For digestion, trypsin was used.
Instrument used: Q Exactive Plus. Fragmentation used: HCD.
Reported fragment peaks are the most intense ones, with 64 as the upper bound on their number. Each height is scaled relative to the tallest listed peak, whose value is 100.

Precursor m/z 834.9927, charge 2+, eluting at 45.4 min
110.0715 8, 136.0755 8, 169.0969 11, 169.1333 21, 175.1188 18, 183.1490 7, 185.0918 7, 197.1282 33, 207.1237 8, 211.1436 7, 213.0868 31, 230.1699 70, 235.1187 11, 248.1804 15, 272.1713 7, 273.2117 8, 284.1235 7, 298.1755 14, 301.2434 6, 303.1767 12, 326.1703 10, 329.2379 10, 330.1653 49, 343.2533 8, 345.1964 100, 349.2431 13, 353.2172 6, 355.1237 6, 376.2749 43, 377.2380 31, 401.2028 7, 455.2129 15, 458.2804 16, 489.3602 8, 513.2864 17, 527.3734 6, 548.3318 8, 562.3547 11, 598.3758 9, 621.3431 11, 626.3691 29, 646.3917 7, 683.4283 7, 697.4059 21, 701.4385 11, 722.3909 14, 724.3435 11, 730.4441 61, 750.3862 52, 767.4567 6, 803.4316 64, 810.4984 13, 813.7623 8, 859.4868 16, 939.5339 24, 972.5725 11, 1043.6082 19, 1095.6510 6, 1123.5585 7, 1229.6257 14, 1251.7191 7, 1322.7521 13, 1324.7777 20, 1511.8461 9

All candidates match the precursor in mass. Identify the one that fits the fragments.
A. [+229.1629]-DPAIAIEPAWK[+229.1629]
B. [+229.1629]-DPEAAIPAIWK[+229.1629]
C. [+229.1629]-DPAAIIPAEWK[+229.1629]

A; [+229.1629]-DPAIAIEPAWK[+229.1629]. Matched b and y ions: 13 for A, 4 for B and 9 for C.

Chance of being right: 99%
Fragment ions: 230.1699 (tag ion), 345.1964 (b1), 353.2172 (internal PAIA), 376.2749 (y1), 513.2864 (b3), 562.3547 (y2), 598.3758 (a4), 626.3691 (b4), 697.4059 (b5), 730.4441 (y4), 810.4984 (b6), 859.4868 (y5), 939.5339 (b7), 972.5725 (y6), 1043.6082 (y7), 1324.7777 (y10)